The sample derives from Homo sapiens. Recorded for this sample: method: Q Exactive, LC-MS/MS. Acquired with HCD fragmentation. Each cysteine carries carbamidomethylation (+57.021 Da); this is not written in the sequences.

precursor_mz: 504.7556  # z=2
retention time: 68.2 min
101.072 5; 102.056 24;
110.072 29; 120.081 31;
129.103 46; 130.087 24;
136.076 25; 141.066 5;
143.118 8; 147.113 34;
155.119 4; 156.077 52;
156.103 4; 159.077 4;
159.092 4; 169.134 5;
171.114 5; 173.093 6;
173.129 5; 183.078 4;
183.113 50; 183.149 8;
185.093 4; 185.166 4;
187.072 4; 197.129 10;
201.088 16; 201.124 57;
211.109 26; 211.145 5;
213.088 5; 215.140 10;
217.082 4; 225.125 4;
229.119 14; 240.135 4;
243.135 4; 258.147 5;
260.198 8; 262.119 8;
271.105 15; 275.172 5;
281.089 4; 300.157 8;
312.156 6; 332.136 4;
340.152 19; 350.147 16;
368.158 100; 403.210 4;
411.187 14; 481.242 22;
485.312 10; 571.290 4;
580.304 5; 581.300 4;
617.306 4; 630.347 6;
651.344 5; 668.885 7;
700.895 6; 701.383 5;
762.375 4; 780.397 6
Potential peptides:
#1 EVEAVIPDH (0.99)
PTMs: none; Chemical formula: C44H69N11O16; Monoisotopic mass: 1007.4924 Da; Matched intensity: 56%; Species: Homo sapiens; Observed mass: 1007.497 Da; Stretches of unproven order: E1-V2
Explained peaks: [(102.056, "a1"), (110.072, "Imm-H"), (143.118, "AV-CO internal"), (156.077, "y1"), (171.114, "AV internal"), (173.093, "EA-CO internal"), (183.078, "EA-H2O internal"), (183.149, "IP-CO internal"), (185.093, "PD-CO internal"), (201.088, "EA internal"), (201.124, "a2"), (211.109, "b2-H2O"), (211.145, "IP internal"), (213.088, "PD internal"), (229.119, "b2"), (271.105, "y2"), (300.157, "VEA internal"), (340.152, "b3-H2O"), (350.147, "y3-H2O"), (368.158, "y3"), (411.187, "b4-H2O"), (481.242, "y4"), (580.304, "y5"), (651.344, "y6"), (762.375, "y7-H2O"), (780.397, "y7")]